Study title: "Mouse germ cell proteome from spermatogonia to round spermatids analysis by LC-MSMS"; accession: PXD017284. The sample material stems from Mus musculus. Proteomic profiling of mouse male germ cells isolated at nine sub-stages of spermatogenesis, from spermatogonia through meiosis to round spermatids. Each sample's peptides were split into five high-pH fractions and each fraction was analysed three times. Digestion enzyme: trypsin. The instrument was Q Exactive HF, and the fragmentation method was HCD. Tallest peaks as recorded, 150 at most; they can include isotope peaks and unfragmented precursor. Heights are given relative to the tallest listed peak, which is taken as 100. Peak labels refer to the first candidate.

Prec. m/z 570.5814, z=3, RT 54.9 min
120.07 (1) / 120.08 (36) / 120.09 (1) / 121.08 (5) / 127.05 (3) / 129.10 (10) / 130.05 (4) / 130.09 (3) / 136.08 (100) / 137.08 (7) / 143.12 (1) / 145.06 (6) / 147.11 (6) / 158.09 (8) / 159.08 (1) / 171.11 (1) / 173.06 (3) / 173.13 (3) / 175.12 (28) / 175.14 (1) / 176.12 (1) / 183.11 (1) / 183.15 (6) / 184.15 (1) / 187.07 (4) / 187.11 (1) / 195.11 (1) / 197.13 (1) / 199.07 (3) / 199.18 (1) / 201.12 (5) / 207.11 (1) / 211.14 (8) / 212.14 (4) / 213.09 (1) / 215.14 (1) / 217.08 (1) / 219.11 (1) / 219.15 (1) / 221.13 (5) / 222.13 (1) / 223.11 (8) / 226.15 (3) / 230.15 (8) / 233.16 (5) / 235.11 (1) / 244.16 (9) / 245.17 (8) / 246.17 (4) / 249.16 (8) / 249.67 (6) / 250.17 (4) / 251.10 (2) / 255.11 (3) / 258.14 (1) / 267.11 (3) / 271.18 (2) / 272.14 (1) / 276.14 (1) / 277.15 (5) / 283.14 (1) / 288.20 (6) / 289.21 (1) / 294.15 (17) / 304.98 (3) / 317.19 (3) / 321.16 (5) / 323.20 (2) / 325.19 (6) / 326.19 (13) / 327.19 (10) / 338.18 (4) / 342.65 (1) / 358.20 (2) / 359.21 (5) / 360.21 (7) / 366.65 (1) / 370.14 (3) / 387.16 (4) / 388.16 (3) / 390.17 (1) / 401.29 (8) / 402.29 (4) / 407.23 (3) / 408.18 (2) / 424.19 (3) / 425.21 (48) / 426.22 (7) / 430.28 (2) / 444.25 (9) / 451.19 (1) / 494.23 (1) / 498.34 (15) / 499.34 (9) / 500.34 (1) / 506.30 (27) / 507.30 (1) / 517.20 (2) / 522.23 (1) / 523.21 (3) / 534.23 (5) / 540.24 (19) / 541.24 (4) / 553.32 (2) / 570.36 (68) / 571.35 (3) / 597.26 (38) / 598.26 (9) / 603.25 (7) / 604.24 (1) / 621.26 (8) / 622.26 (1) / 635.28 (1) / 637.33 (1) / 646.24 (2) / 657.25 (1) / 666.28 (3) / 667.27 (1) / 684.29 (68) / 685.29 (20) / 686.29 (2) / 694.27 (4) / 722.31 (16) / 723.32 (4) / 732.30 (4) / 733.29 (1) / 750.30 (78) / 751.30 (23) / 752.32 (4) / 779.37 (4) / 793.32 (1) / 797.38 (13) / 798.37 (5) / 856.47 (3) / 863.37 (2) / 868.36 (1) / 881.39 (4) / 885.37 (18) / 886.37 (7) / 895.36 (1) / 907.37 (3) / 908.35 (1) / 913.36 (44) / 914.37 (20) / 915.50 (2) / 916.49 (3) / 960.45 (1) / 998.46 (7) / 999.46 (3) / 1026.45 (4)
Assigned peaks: 175.12 [y1+ +R], 338.18 [y2+ +Y], 425.21 [y3+ +S], 540.24 [y4+ +N[Deamidated]], 597.26 [y5+ +G], 684.29 [y6+ +S], 342.65 [y6++], 797.38 [y7+ +L], 272.14 [b2+ +DR], 387.16 [b3+ +D], 534.23 [b4+ +F], 621.26 [b5+ +S], 750.30 [b6+ +E], 913.36 [b7+ +Y], 1026.45 [b8+ +L], 158.09 [y1-NH3+], 321.16 [y2-NH3+], 408.18 [y3-NH3+], 522.23 [y4-H2O+], 523.21 [y4-NH3+], 666.28 [y6-H2O+], 779.37 [y7-H2O+], 255.11 [b2-NH3+], 517.20 [b4-NH3+], 603.25 [b5-H2O+], 366.65 [b6-H2O++], 722.31 [a6+], 885.37 [a7+], 127.05 [SG-H2O internal], 145.06 [SG internal], 173.06 [GN[Deamidated] internal], 173.13 [LS-CO internal], 183.11 [LS-H2O internal], 199.07 [SE-H2O internal], 201.12 [LS internal], 207.11 [FS-CO internal], 217.08 [SE internal], 223.11 [SY-CO internal], 235.11 [FS internal], 249.16 [YL-CO internal], 251.10 [SY internal], 258.14 [LSG internal], 277.15 [YL internal], 120.08 [imm F], 136.08 [imm Y], 121.08 [imm F M+1], 137.08 [imm Y M+1], 176.12 [y1+ M+1], 426.22 [y3+ M+1], 541.24 [y4+ M+1], 598.26 [y5+ M+1], 622.26 [b5+ M+1], 685.29 [y6+ M+1], 751.30 [b6+ M+1], 886.37 [a7+ M+1], 914.37 [b7+ M+1]
Peptide: DRDFSEYLSGN[Deamidated]SYR (prob. 99%)
PTMs: deamidation on N11
Formula: C73H104N20O28
Calculated monoisotopic mass: 1708.7329 Da
Intensity explained: 63%
Cleavages seen: 12 of 13
Order taken from the database: D1-R2